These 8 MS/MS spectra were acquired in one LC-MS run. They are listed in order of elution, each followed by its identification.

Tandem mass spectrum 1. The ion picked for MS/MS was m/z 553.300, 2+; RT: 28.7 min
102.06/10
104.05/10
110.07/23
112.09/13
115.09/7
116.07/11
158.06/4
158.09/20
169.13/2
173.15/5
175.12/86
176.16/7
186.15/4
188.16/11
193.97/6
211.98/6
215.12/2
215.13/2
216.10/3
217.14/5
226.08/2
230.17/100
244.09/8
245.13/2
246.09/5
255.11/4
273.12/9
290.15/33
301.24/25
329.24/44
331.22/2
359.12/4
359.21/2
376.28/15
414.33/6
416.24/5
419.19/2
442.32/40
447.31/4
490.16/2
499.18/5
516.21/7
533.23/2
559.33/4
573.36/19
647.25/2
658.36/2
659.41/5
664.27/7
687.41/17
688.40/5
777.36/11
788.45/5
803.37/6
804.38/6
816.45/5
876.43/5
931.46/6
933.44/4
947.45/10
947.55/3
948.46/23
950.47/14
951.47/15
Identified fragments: 230.17 -> whole tag, 175.12 -> y1, 329.24 -> b1, 442.32 -> b2, 290.15 -> y2, 301.24 -> a1, 158.09 -> y1-NH3, 573.36 -> b3, 687.41 -> b4, 112.09 -> R-NH3 immonium, 777.36 -> y6, 102.06 -> E immonium, 104.05 -> M immonium, 273.12 -> y2-NH3, 244.09 -> internal-NE, 664.27 -> y5, 516.21 -> y4-NH3, 414.33 -> a2, 217.14 -> internal-IM-CO, 246.09 -> internal-MN, 659.41 -> a4, 788.45 -> a5, 816.45 -> b5, 359.12 -> internal-NED, 216.10 -> internal-NE-CO, 533.23 -> y4, 647.25 -> y5-NH3, 245.13 -> internal-IM, 419.19 -> y3, 226.08 -> internal-NE-H2O, 490.16 -> internal-MNED
Hits:
1. [TMT6plex]-VIMNEDR (almost certain)
PTMs: a TMT 6/10/11-plex tag on the N-terminus | Calculated mass: 1104.5800 Da | Protein's organism: Mus musculus

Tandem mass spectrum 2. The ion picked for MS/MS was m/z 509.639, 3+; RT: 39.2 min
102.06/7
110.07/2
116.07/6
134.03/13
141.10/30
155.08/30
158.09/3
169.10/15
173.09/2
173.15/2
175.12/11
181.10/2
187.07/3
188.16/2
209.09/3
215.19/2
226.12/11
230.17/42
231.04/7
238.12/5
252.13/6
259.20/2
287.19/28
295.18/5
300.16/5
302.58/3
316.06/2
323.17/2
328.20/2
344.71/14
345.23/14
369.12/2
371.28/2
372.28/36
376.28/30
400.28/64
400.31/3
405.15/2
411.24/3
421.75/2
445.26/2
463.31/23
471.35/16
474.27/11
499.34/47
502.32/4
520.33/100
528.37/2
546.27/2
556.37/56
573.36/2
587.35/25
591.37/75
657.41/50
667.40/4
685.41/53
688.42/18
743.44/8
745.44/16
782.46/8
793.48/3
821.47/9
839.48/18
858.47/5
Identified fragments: 520.33 -> y3, 591.37 -> y4, 400.28 -> b2, 556.37 -> b4, 685.41 -> b5, 657.41 -> a5, 499.34 -> b3, 230.17 -> whole tag, 372.28 -> a2, 141.10 -> internal-PA-CO, 155.08 -> internal-PG, 376.28 -> y1, 287.19 -> b1, 463.31 -> y2, 839.48 -> b7, 688.42 -> y5, 745.44 -> y6, 471.35 -> a3, 169.10 -> internal-PA, 344.71 -> y5++, 226.12 -> internal-GPA, 821.47 -> b7-H2O, 782.46 -> b6, 102.06 -> E immonium, 252.13 -> internal-PGP, 502.32 -> y3-H2O, 667.40 -> b5-H2O, 187.07 -> internal-GE, 421.75 -> y7++, 528.37 -> a4, 259.20 -> a1, 323.17 -> internal-PGPA, 573.36 -> y4-H2O
Hits:
1. [TMT6plex]-GLVGEPGPAGSK[TMT6plex] (almost certain)
PTMs: a TMT 6/10/11-plex tag on the N-terminus and a TMT 6/10/11-plex tag on K12 | Calculated mass: 1525.8870 Da | Protein's organism: Mus musculus

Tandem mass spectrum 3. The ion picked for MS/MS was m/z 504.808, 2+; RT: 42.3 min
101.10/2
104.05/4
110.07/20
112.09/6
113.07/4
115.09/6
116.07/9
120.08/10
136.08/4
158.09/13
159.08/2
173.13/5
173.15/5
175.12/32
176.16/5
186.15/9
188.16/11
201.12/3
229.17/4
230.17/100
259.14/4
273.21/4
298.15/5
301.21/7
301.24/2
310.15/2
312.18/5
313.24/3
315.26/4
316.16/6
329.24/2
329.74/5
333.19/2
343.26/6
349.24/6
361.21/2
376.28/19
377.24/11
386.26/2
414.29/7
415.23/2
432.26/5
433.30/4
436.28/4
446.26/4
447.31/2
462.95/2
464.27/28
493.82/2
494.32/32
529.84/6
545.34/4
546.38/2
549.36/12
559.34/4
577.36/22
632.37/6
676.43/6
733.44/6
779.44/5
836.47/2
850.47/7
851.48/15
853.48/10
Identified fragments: 230.17 -> whole tag, 175.12 -> y1, 464.27 -> b2, 577.36 -> b3, 158.09 -> y1-NH3, 549.36 -> a3, 377.24 -> b1, 120.08 -> F immonium, 316.16 -> y3-NH3, 112.09 -> R-NH3 immonium, 733.44 -> b5, 349.24 -> a1, 632.37 -> y6, 676.43 -> b4, 432.26 -> y4, 259.14 -> y2-NH3, 559.34 -> b3-H2O, 446.26 -> b2-H2O, 436.28 -> a2, 545.34 -> y5, 415.23 -> y4-NH3, 333.19 -> y3
Hits:
1. [TMT6plex]-FSIVGTR (almost certain)
PTMs: a TMT 6/10/11-plex tag on the N-terminus | Calculated mass: 1007.5967 Da | Protein's organism: Mus musculus

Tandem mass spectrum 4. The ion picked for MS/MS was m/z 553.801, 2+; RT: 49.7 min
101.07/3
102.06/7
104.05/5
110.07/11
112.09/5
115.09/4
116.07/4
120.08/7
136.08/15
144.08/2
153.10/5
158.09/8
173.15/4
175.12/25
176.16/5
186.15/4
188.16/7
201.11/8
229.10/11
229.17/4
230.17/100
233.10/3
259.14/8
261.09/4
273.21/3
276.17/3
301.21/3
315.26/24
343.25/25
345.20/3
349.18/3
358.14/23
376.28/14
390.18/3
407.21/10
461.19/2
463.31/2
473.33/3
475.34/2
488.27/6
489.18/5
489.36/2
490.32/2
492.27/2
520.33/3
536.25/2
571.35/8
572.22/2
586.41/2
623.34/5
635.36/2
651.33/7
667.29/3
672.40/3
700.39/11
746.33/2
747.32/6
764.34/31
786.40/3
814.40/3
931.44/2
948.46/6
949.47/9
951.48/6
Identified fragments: 230.17 -> whole tag, 764.34 -> y6, 343.25 -> b1, 175.12 -> y1, 315.26 -> a1, 358.14 -> internal-PME, 700.39 -> b4, 407.21 -> y3, 259.14 -> y2-NH3, 571.35 -> b3, 158.09 -> y1-NH3, 102.06 -> E immonium, 747.32 -> y6-NH3, 104.05 -> M immonium, 112.09 -> R-NH3 immonium, 489.18 -> internal-PMEM, 672.40 -> a4, 667.29 -> y5, 390.18 -> y3-NH3, 276.17 -> y2, 536.25 -> y4, 746.33 -> y6-H2O
Hits:
1. [TMT6plex]-IPMEMTR (almost certain)
PTMs: a TMT 6/10/11-plex tag on the N-terminus | Calculated mass: 1105.5827 Da | Protein's organism: Mus musculus

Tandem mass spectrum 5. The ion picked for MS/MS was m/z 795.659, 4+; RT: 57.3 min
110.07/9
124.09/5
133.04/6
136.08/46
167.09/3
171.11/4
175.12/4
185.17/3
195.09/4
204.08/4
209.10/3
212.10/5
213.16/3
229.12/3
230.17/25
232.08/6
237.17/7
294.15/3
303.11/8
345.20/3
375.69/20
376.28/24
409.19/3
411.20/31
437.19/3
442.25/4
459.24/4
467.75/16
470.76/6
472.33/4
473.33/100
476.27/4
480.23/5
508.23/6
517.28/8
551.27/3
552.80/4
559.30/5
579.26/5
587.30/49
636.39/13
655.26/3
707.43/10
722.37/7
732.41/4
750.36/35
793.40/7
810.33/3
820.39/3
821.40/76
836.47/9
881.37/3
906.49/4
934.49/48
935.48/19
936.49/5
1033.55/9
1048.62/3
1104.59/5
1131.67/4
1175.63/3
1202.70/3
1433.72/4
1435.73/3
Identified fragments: 473.33 -> y2, 821.40 -> b6, 587.30 -> b4, 934.49 -> b7, 136.08 -> Y immonium, 750.36 -> b5, 230.17 -> whole tag, 376.28 -> y1, 636.39 -> y3, 707.43 -> y4, 1033.55 -> b8, 836.47 -> y5, 110.07 -> H immonium, 303.11 -> internal-AAC[Carbamidomethyl], 793.40 -> a6, 237.17 -> y2++, 722.37 -> a5, 232.08 -> internal-AC[Carbamidomethyl], 133.04 -> C(cam) immonium, 1104.59 -> b9, 559.30 -> a4, 1131.67 -> y8-CH4SO, 204.08 -> internal-AC[Carbamidomethyl]-CO, 906.49 -> a7, 459.24 -> b3, 195.09 -> internal-GH, 171.11 -> internal-VA, 1175.63 -> b10, 185.17 -> internal-LV-CO, 1202.70 -> y9-CH4SO, 345.20 -> b1, 209.10 -> internal-HA, 213.16 -> internal-LV, 167.09 -> internal-GH-CO, 229.12 -> internal-VE, 1048.62 -> y7
Hits:
1. [TMT6plex]-DGGQYALVAAC[Carbamidomethyl]AAGGQGHAM[Oxidation]IVEAYPK[TMT6plex] (almost certain)
PTMs: a TMT 6/10/11-plex tag on the N-terminus, carbamidomethylation on C11, oxidation on M20 and a TMT 6/10/11-plex tag on K27 | Calculated mass: 3178.5945 Da | Protein's organism: Mus musculus

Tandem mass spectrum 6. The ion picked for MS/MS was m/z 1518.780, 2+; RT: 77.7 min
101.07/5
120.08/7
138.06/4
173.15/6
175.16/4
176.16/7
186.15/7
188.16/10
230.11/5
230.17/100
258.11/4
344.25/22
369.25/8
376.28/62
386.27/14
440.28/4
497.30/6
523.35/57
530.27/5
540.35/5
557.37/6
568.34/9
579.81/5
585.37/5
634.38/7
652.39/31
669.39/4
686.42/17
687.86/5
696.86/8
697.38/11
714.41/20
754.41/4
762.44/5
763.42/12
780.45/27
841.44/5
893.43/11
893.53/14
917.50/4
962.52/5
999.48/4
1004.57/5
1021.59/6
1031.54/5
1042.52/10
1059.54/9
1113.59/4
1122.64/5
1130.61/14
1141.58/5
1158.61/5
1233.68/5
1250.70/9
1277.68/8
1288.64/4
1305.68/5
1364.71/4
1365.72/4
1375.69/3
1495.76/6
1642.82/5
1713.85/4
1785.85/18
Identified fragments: 230.17 -> whole tag, 376.28 -> y1, 523.35 -> y2, 652.39 -> y3, 780.45 -> y4, 714.41 -> b5, 1785.85 -> b15, 686.42 -> a5, 893.53 -> y5, 1130.61 -> a10, 386.27 -> b1, 763.42 -> y4-NH3, 697.38 -> b5-NH3, 893.43 -> b15++, 1042.52 -> b9-NH3, 1250.70 -> y8, 568.34 -> b4-NH3, 1059.54 -> b9, 696.86 -> b12++, 1277.68 -> a11, 634.38 -> y3-H2O, 120.08 -> F immonium, 1021.59 -> y6, 497.30 -> b3-NH3, 557.37 -> a4, 1495.76 -> y10-NH3, 230.11 -> internal-QT, 1141.58 -> b10-NH3, 1122.64 -> y7, 1233.68 -> y8-NH3, 1031.54 -> a9, 841.44 -> b7-NH3, 1305.68 -> b11, 101.07 -> Q immonium, 762.44 -> y4-H2O, 687.86 -> b12-H2O++, 1158.61 -> b10, 585.37 -> b4, 1004.57 -> y6-NH3, 440.28 -> b2-NH3, 1365.72 -> y9, 754.41 -> b6-NH3, 1288.64 -> b11-NH3, 258.11 -> internal-QE, 1713.85 -> y12-NH3, 1375.69 -> b12-NH3
Hits:
1. [TMT6plex]-RAGAEGSSNVFSMFDQTQIQEFK[TMT6plex] with an M+1 precursor (highly likely)
PTMs: a TMT 6/10/11-plex tag on the N-terminus and a TMT 6/10/11-plex tag on K23 | Calculated mass: 3034.5224 Da

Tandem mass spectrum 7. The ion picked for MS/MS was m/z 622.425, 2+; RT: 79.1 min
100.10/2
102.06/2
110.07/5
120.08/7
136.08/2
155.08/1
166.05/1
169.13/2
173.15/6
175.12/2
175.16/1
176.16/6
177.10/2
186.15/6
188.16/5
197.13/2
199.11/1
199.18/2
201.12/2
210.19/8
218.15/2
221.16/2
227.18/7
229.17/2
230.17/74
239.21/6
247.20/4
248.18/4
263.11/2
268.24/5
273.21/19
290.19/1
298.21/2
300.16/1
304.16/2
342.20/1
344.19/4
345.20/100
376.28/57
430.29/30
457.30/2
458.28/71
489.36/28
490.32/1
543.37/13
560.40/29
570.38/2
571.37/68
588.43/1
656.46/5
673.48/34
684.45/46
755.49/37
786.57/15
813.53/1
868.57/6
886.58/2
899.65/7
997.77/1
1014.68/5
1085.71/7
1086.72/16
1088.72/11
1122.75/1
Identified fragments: 345.20 -> b1, 230.17 -> whole tag, 458.28 -> b2, 571.37 -> b3, 376.28 -> y1, 684.45 -> b4, 755.49 -> b5, 673.48 -> y4, 430.29 -> a2, 560.40 -> y3, 489.36 -> y2, 786.57 -> y5, 543.37 -> a3, 899.65 -> y6, 227.18 -> internal-II, 868.57 -> b6, 656.46 -> y4-NH3, 298.21 -> internal-ILA, 199.18 -> internal-II-CO
Hits:
1. [TMT6plex]-DIILALK[TMT6plex] (almost certain)
PTMs: a TMT 6/10/11-plex tag on the N-terminus and a TMT 6/10/11-plex tag on K7 | Calculated mass: 1242.8317 Da | Protein's organism: Mus musculus

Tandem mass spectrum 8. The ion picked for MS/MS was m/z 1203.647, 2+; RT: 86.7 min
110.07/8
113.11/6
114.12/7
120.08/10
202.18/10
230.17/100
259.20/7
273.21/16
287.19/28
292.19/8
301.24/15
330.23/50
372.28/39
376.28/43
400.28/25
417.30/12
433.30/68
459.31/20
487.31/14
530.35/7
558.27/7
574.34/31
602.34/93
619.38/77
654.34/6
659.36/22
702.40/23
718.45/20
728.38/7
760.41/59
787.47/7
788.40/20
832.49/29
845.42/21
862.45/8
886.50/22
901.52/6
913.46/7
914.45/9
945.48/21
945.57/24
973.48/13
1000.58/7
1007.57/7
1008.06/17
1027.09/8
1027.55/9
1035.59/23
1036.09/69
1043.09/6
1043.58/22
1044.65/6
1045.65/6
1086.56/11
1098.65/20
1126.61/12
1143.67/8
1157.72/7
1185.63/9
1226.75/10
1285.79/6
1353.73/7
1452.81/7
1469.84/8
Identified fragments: 230.17 -> whole tag, 619.38 -> y3, 433.30 -> y2, 376.28 -> y1, 832.49 -> y5, 945.57 -> y6, 718.45 -> y4, 1157.72 -> y8, 1285.79 -> y9, 1045.65 -> y7 13C, 1044.65 -> y7
Hits:
1. [TMT6plex]-M[Oxidation]GLSDGEWQLVLNVWGK[TMT6plex] (highly likely)
PTMs: a TMT 6/10/11-plex tag on the N-terminus, oxidation on M1 and a TMT 6/10/11-plex tag on K17 | Calculated mass: 2405.2819 Da | Protein's organism: Mus musculus

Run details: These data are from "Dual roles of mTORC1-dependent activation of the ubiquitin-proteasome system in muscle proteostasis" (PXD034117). Organism of origin: Mus musculus. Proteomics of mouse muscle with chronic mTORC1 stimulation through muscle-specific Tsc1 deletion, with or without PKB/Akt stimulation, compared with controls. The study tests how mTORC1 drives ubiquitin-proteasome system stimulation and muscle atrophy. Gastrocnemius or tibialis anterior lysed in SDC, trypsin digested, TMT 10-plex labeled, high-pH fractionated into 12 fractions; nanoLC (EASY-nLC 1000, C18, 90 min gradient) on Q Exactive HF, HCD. Sample details: material: skeletal muscle. Enzymatic digestion was performed using trypsin. The data come from Q Exactive HF.